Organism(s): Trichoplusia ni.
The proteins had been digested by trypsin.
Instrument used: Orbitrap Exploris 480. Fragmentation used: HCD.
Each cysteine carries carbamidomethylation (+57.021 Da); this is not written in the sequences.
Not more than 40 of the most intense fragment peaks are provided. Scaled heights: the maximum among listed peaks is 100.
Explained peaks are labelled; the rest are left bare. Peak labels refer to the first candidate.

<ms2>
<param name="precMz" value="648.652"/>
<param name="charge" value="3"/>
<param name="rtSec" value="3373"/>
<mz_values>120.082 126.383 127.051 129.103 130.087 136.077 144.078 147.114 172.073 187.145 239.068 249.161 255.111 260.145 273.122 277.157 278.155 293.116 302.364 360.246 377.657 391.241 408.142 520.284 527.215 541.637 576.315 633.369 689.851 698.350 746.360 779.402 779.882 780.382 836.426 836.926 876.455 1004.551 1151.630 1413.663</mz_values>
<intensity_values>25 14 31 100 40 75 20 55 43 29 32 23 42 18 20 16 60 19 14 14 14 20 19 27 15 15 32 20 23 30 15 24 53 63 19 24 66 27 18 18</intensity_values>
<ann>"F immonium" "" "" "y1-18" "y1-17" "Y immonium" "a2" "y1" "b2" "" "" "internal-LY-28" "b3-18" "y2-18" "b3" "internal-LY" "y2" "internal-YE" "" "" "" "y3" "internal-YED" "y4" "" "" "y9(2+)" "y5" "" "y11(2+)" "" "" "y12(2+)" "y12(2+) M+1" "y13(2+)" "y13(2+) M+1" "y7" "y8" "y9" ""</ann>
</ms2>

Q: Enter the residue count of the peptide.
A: It contains 16 residues.

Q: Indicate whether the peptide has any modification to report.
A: No, nothing to report.

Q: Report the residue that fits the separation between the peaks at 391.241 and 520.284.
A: A difference of 129.043 is observed; it matches glutamate (E), residue mass 129.043.

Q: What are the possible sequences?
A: NGTLYEDFKNELEIMK (confident)

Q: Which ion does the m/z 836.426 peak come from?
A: The identity of the m/z 836.426 peak is y13(2+): the last 13 residues (LYEDFKNELEIMK), charge 2+.

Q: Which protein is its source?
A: non-specific protein-tyrosine kinase (LOC113495033, A0A7E5VM51), residues 885 to 900.

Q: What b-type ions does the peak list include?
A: b2 and b3.

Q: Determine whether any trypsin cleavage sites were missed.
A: After K9; 1 in total.